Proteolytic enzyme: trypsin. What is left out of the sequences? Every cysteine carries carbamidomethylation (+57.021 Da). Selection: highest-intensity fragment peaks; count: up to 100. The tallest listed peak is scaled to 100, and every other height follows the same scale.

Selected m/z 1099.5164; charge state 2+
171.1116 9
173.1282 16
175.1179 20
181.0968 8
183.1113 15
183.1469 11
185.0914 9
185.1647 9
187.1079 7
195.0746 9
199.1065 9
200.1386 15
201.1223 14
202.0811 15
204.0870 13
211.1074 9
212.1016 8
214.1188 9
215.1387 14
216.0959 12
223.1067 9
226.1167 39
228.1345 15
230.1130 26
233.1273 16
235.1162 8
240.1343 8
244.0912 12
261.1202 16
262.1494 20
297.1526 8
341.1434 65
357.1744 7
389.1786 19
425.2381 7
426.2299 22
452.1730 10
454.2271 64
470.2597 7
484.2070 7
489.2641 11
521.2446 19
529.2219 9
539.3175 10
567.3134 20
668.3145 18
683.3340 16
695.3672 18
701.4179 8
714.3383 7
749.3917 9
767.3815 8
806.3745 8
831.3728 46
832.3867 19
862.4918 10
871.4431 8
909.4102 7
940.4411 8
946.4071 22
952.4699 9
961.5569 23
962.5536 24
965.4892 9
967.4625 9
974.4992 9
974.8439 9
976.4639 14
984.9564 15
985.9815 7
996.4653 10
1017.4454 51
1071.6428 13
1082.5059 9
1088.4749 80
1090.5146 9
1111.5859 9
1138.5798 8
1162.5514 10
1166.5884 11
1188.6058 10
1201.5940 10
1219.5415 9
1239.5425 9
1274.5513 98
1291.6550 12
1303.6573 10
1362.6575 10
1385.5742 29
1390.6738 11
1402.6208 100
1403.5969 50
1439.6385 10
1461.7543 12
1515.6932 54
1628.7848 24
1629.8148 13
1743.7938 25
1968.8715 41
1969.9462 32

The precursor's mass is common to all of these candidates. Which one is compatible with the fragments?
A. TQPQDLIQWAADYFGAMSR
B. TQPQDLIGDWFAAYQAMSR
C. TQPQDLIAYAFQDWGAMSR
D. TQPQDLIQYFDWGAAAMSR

A fits best.

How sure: 99%
Interpreted peaks:
y1 175.1179
b2-H2O 212.1016
b2 230.1130
y2 262.1494
PQD internal 341.1434
QDL internal 357.1744
PQDL internal 454.2271
QDLI internal 470.2597
y5 521.2446
PQDLI internal 567.3134
y6 668.3145
b6 683.3340
PQDLIQ internal 695.3672
y14-NH3^2 806.3745
y7 831.3728
y8 946.4071
y17-NH3^2 976.4639
y17^2 984.9564
y9 1017.4454
y10 1088.4749
prec-H2O^2 1090.5146
y11 1274.5513
y12-NH3 1385.5742
y12 1402.6208
y13 1515.6932
y14 1628.7848
y15 1743.7938